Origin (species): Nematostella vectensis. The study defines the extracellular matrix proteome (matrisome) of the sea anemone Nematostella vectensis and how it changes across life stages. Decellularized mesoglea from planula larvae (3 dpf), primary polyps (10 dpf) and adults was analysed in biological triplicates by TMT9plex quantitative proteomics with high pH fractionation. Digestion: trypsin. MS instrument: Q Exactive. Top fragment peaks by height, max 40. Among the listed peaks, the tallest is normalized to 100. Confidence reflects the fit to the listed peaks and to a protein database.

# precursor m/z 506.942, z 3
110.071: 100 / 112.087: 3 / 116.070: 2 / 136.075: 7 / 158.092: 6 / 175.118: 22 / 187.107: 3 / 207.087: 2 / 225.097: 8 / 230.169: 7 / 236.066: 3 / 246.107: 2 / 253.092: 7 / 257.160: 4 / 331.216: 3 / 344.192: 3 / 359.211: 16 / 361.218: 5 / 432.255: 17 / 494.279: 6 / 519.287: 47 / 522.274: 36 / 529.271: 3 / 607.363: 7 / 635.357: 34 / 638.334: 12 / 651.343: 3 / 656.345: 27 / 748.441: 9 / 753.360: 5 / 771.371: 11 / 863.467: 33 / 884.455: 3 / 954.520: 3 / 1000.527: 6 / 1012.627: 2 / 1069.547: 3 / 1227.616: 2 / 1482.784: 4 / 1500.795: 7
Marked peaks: y1 175.118, y3 361.218, y4 432.255, y5 519.287, y6 656.345, y7 771.371, y8 884.455, b1 359.211, b2 522.274, b3 635.357, b4 748.441, b5 863.467, b6 1000.527, y1-NH3 158.092, y2-NH3 257.160, y3-NH3 344.192, y6-H2O 638.334, y7-H2O 753.360, b7-H2O 1069.547, b9-H2O 1227.616, a1 331.216, a2 494.279, a3 607.363, int(SV) 187.107, int(HS-H2O) 207.087, int(HS) 225.097, int(SAS) 246.107, int(DH) 253.092, imm H 110.071, imm R-NH3 112.087, imm Y 136.075, whole tag 230.169
Candidate sequences:
#1 [TMT6plex]-EYLLDHSASVR [confident]
Modified residues: a TMT 6/10/11-plex tag on the N-terminus | Theoretical neutral mass: 1517.8041 Da | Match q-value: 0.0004 | Neutral mass: 1517.804 Da